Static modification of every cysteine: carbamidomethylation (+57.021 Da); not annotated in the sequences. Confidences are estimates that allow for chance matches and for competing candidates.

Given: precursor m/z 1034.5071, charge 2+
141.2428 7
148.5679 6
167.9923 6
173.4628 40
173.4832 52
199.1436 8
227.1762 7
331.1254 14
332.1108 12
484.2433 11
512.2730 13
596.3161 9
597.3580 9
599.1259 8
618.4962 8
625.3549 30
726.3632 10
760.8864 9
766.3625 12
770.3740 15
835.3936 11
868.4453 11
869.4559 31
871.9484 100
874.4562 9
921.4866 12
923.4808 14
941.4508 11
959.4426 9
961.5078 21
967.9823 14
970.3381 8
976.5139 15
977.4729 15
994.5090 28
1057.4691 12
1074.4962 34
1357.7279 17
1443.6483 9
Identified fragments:
mz,ion
1074.4962,y(10)
1443.6483,y(14)
199.1436,b(2) +VV
512.2730,b(5) +ESP
625.3549,b(6) +L
923.4808,b(9) +PSN
994.5090,b(10) +A
331.1254,y(3)-H2O
332.1108,y(3)-NH3
959.4426,y(9)-H2O
1057.4691,y(10)-NH3
976.5139,b(10)-H2O
597.3580,a(6)
Interpretation: VVESPLPSNAPAVESLENTD, probable, 90%
Modifications: none
Elemental formula: C88H142N22O35
Calculated monoisotopic mass: 2067.0008 Da
Source protein: protein-serine/threonine phosphatase (ptc3, B6K5C3)
Protein positions: 395-414
Protein's organism: Schizosaccharomyces japonicus
Order not shown by the fragments: E3-P5, P7-N9, P11-D20

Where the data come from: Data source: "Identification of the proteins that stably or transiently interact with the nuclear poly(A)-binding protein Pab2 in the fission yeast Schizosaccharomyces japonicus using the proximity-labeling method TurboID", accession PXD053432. The sample originates from Schizosaccharomyces japonicus. Conditions of this sample: material: vegetative cells; genotype: Pab2-TurboID fusion; treatment: bait: Pab2-TurboID proximity labeling; extract: streptavidin enrichment of biotinylated proteins. The proteins underwent trypsin digestion. Data were collected with HCD fragmentation on Orbitrap Fusion.